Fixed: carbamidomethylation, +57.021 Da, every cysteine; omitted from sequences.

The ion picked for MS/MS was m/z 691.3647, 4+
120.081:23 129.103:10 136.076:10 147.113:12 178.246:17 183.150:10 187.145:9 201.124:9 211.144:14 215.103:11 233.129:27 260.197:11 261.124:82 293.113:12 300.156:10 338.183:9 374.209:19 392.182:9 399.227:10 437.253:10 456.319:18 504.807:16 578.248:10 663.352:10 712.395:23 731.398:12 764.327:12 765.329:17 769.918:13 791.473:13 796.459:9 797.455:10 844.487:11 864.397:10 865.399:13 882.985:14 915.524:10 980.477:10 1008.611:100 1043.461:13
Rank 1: EADFVSLHVPLMPSTTHLISTPELK
Estimated confidence: uncertain, 60%
Observed mass: 2761.430 Da
What each peak is: [(120.081, "F immonium"), (129.103, "y1-H2O"), (147.113, "y1"), (260.197, "y2"), (712.395, "y13++"), (882.985, "y16++"), (980.477, "b9-H2O")]

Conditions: Sample source (organism): Moorella thermoacetica ATCC 39073. Conditions of this sample: strain: ATCC 39073. Proteins were cut into peptides with trypsin. Run on Orbitrap Fusion Lumos, fragmented with HCD.